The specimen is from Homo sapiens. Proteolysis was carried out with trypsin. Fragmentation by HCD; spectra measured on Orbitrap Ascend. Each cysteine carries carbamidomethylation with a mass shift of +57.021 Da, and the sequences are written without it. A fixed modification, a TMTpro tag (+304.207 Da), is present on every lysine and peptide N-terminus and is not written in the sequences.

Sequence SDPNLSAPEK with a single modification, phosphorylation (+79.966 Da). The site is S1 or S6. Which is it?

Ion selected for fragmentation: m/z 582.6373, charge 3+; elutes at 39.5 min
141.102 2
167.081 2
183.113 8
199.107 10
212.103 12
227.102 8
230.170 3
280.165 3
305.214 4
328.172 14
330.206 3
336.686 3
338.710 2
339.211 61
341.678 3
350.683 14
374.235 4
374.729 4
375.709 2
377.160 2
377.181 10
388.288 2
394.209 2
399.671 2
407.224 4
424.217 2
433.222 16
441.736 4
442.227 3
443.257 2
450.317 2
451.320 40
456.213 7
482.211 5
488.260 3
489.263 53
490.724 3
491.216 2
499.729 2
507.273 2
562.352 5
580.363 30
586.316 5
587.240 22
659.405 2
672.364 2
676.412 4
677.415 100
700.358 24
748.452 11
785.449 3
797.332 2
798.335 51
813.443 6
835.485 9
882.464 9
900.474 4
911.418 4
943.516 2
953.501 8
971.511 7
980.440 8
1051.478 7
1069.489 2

b2 at 587.240, b4 at 798.335 and y5 at 835.485 can be explained by S1 but not by S6. The modification is placed on S1, which gives S[Phospho]DPNLSAPEK.

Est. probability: 0.99
Assigned peaks: PE-CO internal = 199.107 | PN internal = 212.103 | PE internal = 227.102 | intact tag = 305.214 | y3-H2O²⁺ = 330.206 | y3²⁺ = 339.211 | y4²⁺ = 374.729 | y1 = 451.320 | b2-H3PO4 = 489.263 | y2-H2O = 562.352 | y2 = 580.363 | b3-H3PO4 = 586.316 | b2 = 587.240 | y3-H2O = 659.405 | y3 = 677.415 | b4-H3PO4 = 700.358 | y4 = 748.452 | b4 = 798.335 | b5-H3PO4 = 813.443 | y5 = 835.485 | b6-H3PO4 = 900.474 | b5 = 911.418 | b7-H3PO4 = 971.511 | b6-H2O = 980.440 | b7-H2O = 1051.478 | b7 = 1069.489